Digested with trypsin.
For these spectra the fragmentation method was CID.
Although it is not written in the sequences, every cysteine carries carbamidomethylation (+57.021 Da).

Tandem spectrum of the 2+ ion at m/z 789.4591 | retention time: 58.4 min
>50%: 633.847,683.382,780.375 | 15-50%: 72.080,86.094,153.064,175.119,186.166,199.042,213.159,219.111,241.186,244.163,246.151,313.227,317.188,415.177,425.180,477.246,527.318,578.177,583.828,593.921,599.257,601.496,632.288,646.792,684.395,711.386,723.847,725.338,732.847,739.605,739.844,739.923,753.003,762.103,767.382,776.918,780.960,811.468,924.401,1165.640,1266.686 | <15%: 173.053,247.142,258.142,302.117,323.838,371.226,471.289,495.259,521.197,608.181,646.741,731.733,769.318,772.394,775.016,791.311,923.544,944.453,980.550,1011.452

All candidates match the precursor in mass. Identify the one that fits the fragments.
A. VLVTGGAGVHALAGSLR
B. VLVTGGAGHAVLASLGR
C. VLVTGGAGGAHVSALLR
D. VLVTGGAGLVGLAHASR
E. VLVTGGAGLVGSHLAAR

Select E (VLVTGGAGLVGSHLAAR). Matches (b and y ions) = 10 for A, 10 for B, 10 for C, 11 for D and 13 for E.

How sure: 99%
Assignments: 72.080 [imm. V], 86.094 [imm. L/I], 175.119 [y1], 213.159 [b2], 246.151 [y2], 258.142 [internal-VTG], 317.188 [y3], 371.226 [internal-LVTG], 527.318 [b6], 633.847 [y14++], 683.382 [y15++], 711.386 [y7], 739.923 [y16++], 923.544 [y9], 980.550 [y10], 1165.640 [y13], 1266.686 [y14]